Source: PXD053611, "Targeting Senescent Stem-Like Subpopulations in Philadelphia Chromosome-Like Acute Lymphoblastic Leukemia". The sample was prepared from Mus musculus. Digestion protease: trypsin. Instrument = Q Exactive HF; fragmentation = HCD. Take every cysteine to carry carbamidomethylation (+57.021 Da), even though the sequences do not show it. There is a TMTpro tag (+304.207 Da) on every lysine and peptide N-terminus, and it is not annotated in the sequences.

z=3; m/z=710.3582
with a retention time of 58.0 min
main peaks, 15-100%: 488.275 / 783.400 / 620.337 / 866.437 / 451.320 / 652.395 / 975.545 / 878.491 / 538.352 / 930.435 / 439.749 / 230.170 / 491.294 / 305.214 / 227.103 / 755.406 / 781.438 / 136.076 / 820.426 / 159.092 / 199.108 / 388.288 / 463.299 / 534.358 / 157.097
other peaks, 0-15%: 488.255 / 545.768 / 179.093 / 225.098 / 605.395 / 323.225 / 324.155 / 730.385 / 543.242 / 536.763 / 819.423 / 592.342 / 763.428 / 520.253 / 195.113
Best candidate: WEYM(+15.99)HSPPENSK
Reliability: high
Modifications: oxidation on M4 | Error: -0.8 ppm | Protein: Oxygen-dependent coproporphyrinogen-III oxidase, mitochondrial (Cpox, P36552) | Protein positions: 416-427 | Measured neutral mass: 2128.053 Da | Order taken from the database: H5-S6
What each peak is:
imm Y	136.08
imm W	159.09
internal-PP	195.11
internal-PE-CO	199.11
internal-HS	225.10
internal-PE	227.10
intact tag	305.21
internal-PPE	324.16
y5(2+)	439.75
y1	451.32
a1	463.30
y6(2+)	488.28
b1	491.29
y2	538.35
a2	592.34
b2	620.34
y3	652.40
a3	755.41
y4-H2O	763.43
y4	781.44
b3	783.40
b4-CH4SO	866.44
y5	878.49
b4	930.44
y6	975.55